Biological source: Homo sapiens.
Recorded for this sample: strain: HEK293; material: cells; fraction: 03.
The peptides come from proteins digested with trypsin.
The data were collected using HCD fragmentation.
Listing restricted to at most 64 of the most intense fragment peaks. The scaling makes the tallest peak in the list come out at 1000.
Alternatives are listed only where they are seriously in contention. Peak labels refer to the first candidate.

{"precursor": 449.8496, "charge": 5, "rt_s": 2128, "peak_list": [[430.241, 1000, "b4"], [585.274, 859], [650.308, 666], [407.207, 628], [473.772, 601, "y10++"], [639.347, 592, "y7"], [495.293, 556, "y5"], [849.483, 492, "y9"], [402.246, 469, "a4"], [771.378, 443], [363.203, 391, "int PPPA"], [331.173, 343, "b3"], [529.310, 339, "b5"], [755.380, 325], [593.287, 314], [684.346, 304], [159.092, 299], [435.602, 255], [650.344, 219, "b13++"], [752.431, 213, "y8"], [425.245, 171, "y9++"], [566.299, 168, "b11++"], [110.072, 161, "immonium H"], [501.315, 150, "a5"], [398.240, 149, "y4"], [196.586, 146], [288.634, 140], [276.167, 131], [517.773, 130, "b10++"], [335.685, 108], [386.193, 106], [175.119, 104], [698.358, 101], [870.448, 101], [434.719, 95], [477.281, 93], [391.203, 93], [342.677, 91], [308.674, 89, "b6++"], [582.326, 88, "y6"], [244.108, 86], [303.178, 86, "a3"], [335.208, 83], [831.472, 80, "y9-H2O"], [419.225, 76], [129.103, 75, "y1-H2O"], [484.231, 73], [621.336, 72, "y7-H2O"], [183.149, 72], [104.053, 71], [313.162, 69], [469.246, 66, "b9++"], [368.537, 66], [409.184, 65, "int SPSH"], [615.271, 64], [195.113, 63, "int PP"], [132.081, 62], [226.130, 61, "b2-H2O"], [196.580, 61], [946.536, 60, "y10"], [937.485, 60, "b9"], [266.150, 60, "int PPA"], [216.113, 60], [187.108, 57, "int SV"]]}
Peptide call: RSSVVSPSHPPPAPPLGSPPGPK (confidence 0.99)
Molecular formula: C101H161N29O29
Calculated mass: 2244.2015 Da
Precursor error: +4.5 ppm
Matched intensity: 53%
Bond coverage: 14 of 22
Order not shown by the fragments: R1-S3, P7-H9, P12-A13, P20-K23